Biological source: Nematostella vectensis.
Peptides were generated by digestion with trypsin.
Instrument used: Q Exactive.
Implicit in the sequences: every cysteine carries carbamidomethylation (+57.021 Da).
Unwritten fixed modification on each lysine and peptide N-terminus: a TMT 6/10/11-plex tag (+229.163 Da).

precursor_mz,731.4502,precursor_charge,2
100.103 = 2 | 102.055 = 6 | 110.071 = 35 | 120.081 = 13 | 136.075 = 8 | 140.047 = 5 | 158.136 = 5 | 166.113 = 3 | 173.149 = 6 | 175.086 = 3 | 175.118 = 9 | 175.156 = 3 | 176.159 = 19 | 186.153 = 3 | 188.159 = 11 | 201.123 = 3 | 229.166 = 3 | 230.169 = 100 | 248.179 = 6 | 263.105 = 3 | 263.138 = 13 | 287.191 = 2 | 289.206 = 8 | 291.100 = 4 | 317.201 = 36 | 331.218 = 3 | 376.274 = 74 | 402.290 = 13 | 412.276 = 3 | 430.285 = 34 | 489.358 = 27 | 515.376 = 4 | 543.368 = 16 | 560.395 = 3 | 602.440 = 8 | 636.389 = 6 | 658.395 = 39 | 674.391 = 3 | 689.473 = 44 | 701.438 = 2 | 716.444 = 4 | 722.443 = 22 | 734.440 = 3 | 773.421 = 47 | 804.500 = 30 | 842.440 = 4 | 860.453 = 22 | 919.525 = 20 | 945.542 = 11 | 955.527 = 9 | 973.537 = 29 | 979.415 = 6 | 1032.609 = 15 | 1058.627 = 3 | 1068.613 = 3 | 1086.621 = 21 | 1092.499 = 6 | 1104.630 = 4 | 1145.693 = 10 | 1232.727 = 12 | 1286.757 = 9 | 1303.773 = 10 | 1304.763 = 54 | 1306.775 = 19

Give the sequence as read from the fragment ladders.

Precursor at m/z 731.4502 and 2+, hence neutral mass 1460.886 Da.

y series, C-terminal end first, starting from the mass of water plus a proton (19.018):
y1 376.274: +357.256 = K(+229.16)
y2 489.358: +113.084 = L/I
y3 602.440: +113.082 = L/I
y4 689.473: +87.033 = S
y5 804.500: +115.027 = D
y6 919.525: +115.025 = D
y7 1032.609: +113.084 = L/I
y8 1145.693: +113.084 = L/I
Difference between MH+ and the last y ion: 316.20 = S with the terminal +229.16

Stepping through the b ions from the N-terminus, beginning from a proton (1.007):
b1 317.201: +316.194 = S with the terminal +229.16
b2 430.285: +113.084 = L/I
b3 543.368: +113.083 = L/I
b4 658.395: +115.027 = D
b5 773.421: +115.026 = D
b6 860.453: +87.032 = S
b7 973.537: +113.084 = L/I
b8 1086.621: +113.084 = L/I
MH+ less water exceeds the last b ion by 357.26, corresponding to K(+229.16)

Assigned peptide SLLDDSLIK, theoretical mass 1460.886 Da. Caveat: nothing in these steps tells L from I.

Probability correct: 99%
Ion assignments:
internal SL 201.123
intact tag 230.169
a1 289.206
b1 317.201
y1 376.274
a2 402.290
b2-H2O 412.276
b2 430.285
y2 489.358
a3 515.376
b3 543.368
y3 602.440
b4 658.395
y4 689.473
p-H2O²⁺ 722.443
b5 773.421
y5 804.500
b6-H2O 842.440
b6 860.453
y6 919.525
a7 945.542
b7-H2O 955.527
b7 973.537
y7 1032.609
a8 1058.627
b8-H2O 1068.613
b8 1086.621
y8 1145.693